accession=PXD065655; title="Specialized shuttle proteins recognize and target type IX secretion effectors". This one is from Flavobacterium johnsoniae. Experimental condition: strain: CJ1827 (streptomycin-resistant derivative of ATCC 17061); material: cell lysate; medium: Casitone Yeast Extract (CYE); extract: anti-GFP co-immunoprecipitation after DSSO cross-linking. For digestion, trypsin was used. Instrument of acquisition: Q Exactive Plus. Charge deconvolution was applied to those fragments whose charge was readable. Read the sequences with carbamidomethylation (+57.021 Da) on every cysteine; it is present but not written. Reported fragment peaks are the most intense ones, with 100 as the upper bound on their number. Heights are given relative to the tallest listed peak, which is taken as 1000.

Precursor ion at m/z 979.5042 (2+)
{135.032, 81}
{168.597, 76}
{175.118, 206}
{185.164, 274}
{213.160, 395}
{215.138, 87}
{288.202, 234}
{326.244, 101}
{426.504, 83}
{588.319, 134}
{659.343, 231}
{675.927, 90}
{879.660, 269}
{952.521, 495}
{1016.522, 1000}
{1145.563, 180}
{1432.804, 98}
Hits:
1. IVITGTNNEPLM(ox)AGQDLR (possible, 45%)
2. IVITGTNNEPLM(ox)AGQDIR (possible, 45%)
Measured neutral mass: 1956.994 Da
Fragment annotation under the best match: 175.118 -> y1; 185.164 -> a2; 213.160 -> b2; 215.138 -> int IT; 288.202 -> y2; 326.244 -> b3; 588.319 -> y5; 659.343 -> y6; 952.521 -> y9-CH4SO; 1016.522 -> y9; 1145.563 -> y10